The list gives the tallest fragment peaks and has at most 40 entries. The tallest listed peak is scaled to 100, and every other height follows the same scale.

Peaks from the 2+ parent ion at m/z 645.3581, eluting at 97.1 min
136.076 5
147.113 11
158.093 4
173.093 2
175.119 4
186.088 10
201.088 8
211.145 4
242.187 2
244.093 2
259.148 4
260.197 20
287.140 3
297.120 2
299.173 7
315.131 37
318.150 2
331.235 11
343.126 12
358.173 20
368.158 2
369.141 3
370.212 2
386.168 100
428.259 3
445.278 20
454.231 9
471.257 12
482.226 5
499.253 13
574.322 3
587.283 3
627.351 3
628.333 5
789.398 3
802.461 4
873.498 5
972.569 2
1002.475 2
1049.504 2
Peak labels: y1 at 175.119, y6 at 802.461, y7 at 873.498, y8 at 972.569, b3 at 318.150, y1-NH3 at 158.093
Interpretation: LGM[Oxidation]VALQSLWR
Assignment confidence: very likely
Mods: oxidation on M3; Molecular formula: C58H96N16O15S; Monoisotopic mass: 1288.6962 Da; Precursor mass error: +4.2 ppm; Matched intensity: 5%; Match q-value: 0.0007; Species: Bombyx mori; Neutral mass: 1288.702 Da; Residues the ladder does not order: L1-M3, L6-W10

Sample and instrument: The sample was prepared from Bombyx mori. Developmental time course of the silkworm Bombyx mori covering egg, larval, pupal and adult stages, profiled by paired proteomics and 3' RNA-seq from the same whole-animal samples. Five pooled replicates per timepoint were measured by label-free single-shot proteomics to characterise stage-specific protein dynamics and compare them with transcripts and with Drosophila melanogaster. Sample details: material: whole animal; time: pupa, day 3 post-pupation; stage: pupa. The protein sample was treated with trypsin for digestion. Note that the data were acquired on Orbitrap Exploris 480 with HCD fragmentation.